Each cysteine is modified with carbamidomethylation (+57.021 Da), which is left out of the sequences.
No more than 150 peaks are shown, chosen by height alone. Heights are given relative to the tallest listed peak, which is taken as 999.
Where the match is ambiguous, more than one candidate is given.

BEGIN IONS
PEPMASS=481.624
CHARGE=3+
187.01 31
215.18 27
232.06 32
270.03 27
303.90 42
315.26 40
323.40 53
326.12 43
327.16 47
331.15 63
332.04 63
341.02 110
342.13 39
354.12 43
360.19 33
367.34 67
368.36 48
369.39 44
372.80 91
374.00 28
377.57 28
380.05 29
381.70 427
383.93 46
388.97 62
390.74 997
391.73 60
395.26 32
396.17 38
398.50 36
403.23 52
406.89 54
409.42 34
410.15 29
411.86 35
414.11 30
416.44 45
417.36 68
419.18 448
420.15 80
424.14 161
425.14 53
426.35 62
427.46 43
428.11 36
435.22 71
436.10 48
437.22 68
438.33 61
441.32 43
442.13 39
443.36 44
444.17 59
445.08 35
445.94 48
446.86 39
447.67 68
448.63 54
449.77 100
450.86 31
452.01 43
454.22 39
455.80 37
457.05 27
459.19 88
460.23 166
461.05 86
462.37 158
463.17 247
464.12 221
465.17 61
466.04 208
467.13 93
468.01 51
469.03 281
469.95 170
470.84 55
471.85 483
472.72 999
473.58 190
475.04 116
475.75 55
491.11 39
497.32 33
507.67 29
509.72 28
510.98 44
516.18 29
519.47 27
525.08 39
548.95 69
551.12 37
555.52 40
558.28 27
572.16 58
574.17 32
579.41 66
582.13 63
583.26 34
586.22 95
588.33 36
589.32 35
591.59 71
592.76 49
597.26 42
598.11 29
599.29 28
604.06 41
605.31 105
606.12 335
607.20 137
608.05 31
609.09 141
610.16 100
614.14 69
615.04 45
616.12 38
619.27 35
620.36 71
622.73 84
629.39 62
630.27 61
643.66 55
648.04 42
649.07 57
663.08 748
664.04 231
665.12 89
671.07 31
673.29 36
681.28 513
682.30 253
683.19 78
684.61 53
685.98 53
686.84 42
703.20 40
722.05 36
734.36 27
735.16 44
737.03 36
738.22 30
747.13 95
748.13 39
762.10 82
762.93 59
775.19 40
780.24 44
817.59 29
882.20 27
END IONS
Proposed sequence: KVVVVGVVGGSDLSK (confident, 99%)
Mods: none | Calculated mass: 1441.8504 Da | Matched intensity: 33% | Backbone bonds with an ion: 6 of 14 | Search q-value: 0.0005 | Protein: Phosphomannomutase (KP509_29G040100, A0A8T2R658) | Protein positions: 36-50
Assigned peaks: [(390.74, "b8(2+)"), (663.08, "y7"), (681.28, "b7"), (419.18, "b9(2+)"), (381.70, "y8(2+)"), (606.12, "y6"), (682.30, "b7 iso1"), (664.04, "y7 iso1"), (460.23, "y10(2+)"), (607.20, "y6 iso1"), (341.02, "b7(2+)"), (605.31, "b13(2+)"), (762.10, "y8"), (327.16, "b3")]

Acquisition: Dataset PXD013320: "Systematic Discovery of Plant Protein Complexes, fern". Organism(s): Ceratopteris richardii. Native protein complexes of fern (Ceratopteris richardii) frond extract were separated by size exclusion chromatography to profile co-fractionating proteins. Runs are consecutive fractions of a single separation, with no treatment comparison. Sample conditions: run type: fraction series; material: frond extract; extract: native extract, size exclusion chromatography. The digest was prepared with trypsin. The peptides were measured on Orbitrap Fusion. Fragment masses are of low resolution, good to about 0.5 m/z.